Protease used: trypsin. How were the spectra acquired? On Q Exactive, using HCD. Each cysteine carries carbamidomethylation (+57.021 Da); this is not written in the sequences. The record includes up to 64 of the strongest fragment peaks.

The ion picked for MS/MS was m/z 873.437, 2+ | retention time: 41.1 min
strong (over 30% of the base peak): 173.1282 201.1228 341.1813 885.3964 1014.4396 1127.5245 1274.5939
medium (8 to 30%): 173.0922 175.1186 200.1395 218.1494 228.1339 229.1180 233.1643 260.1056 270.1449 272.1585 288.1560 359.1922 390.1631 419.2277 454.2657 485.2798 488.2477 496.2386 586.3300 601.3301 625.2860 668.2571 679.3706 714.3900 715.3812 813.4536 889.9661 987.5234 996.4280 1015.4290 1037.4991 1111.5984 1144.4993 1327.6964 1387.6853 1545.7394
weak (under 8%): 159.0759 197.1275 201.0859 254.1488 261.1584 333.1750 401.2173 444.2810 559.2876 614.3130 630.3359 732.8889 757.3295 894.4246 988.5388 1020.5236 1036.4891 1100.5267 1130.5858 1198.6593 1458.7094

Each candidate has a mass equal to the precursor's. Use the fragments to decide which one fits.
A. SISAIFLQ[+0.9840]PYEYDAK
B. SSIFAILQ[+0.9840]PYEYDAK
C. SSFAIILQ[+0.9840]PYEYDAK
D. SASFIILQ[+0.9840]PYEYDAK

Option A. Totals of matched b and y ions: 14 for A, 9 for B, 7 for C and 8 for D.

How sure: very high, 99%
Peak annotations:
ion	m/z
y7	885.3964
y10	1274.5939
b4-18	341.1813
a2	173.1282
b2	201.1228
y9	1127.5245
y8	1014.4396
b3-18	270.1449
b4	359.1922
y8-18	996.4280
y4	496.2386
y11	1387.6853
internal ISA	272.1585
b5-18	454.2657
internal PYEYD	668.2571
b3	288.1560
y5	625.2860
internal SAIF	419.2277
b6-18	601.3301
y2-18	200.1395
internal Q[+0.9840]PY	390.1631
y2	218.1494
internal IF-28	233.1643
y13	1545.7394
internal IF	261.1584
internal ISA-18	254.1488
y3	333.1750
internal SA	159.0759
y12	1458.7094